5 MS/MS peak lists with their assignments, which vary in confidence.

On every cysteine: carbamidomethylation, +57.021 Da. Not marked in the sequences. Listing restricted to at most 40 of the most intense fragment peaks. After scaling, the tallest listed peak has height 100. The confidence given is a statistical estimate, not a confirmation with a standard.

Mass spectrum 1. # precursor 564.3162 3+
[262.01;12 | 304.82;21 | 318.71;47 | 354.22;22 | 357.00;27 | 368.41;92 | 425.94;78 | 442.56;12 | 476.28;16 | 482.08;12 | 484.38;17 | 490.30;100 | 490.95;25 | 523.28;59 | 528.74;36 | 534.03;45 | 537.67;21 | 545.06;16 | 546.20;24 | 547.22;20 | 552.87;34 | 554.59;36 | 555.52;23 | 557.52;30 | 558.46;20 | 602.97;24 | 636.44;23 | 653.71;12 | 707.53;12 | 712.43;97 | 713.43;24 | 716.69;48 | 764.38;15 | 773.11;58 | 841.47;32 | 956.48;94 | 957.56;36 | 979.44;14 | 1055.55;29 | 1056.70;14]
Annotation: none
Peptide candidates: no confident match

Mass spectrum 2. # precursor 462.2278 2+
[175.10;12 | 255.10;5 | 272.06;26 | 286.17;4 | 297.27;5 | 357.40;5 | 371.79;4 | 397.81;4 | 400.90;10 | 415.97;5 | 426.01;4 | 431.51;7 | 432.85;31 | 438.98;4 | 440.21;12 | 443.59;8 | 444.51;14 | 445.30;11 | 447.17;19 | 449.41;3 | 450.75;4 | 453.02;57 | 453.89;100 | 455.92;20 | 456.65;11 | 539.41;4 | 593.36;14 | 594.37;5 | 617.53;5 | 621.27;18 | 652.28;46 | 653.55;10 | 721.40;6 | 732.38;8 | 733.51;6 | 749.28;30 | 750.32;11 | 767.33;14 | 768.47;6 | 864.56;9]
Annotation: 175.10 y(1) +R, 272.06 y(2) +P, 767.33 y(6), 652.28 b(5), 749.28 b(6) +P, 255.10 y(2)-17, 732.38 b(6)-17, 721.40 a(6), 453.02 parent-18(2+), 768.47 y(6) 13C
Peptide candidates:
1. RNSLT[Phospho]PR	80%
2. RNS[Phospho]LTPR	15%

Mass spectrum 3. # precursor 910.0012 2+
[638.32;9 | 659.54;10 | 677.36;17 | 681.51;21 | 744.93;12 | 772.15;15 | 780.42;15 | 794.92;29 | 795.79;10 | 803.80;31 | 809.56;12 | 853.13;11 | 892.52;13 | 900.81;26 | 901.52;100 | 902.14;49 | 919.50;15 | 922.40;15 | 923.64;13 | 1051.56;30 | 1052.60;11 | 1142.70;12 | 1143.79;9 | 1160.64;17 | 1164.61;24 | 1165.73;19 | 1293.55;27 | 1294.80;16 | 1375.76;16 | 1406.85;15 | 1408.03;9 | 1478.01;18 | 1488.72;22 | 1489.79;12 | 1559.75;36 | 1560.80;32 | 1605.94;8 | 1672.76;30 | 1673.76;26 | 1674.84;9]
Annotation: none
Peptide candidates: unidentified

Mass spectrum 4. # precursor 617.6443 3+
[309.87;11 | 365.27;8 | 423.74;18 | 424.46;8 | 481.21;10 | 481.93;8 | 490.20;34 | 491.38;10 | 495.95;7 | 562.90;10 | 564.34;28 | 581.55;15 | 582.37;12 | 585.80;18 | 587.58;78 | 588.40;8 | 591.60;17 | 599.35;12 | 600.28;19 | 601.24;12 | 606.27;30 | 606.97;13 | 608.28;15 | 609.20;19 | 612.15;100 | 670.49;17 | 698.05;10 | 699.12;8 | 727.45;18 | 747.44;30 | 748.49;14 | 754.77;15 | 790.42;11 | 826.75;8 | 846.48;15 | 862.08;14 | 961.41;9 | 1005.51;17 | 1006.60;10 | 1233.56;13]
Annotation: none
Peptide candidates: no reliable match

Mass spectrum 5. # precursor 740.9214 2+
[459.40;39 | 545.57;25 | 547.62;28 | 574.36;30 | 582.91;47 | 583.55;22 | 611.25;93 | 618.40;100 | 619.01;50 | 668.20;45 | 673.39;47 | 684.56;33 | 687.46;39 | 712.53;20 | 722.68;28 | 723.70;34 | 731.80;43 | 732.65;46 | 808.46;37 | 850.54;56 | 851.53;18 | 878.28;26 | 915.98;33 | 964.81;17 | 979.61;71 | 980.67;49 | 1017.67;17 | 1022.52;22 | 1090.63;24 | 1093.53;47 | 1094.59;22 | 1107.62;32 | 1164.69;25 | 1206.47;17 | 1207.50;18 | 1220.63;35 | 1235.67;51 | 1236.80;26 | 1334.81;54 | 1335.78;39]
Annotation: none
Peptide candidates: unknown

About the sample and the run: Biological source: Homo sapiens. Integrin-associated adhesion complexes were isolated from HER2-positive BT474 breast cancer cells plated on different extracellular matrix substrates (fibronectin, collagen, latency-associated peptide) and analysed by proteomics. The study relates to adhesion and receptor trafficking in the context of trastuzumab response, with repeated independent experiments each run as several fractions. Isolated adhesion complexes digested to peptides; nanoACQUITY UPLC with 0.1% formic acid/acetonitrile gradient, LTQ-Orbitrap XL, Orbitrap MS at 30,000 resolution, top-12 ion trap MS/MS, dynamic exclusion. The fragment scans are low resolution (about ±0.5 m/z).